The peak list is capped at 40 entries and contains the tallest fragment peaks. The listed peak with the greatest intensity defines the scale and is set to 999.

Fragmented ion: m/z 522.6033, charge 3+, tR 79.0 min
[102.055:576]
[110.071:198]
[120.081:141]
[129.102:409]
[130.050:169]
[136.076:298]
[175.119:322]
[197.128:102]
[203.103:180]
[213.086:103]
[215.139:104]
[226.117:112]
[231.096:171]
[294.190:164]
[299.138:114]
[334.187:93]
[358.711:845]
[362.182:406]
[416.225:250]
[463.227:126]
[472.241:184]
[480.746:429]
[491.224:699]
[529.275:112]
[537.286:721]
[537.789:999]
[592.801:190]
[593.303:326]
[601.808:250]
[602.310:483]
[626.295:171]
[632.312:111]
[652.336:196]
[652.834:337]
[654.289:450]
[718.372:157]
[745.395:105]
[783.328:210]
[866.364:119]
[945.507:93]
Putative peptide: DKTEFSIIH[Carbamidomethyl]YAGK [very low, 35%] or none of these [medium, 65%]
Assignments: 102.06 = immonium E | 110.07 = immonium H | 120.08 = immonium F | 129.10 = y1-H2O | 136.08 = immonium Y | 226.12 = b2-H2O | 537.79 = y9-H2O^2 | 602.31 = y10-H2O^2 | 632.31 = y5 | 652.83 = y11-H2O^2 | 745.40 = y6 | 945.51 = y8

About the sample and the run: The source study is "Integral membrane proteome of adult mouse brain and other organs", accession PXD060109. Sample origin: Mus musculus. Conditions of this sample: genotype: wild type; material: bladder; extract: integral membrane fraction (carbonate-extracted); time: adult. Proteins were digested with trypsin.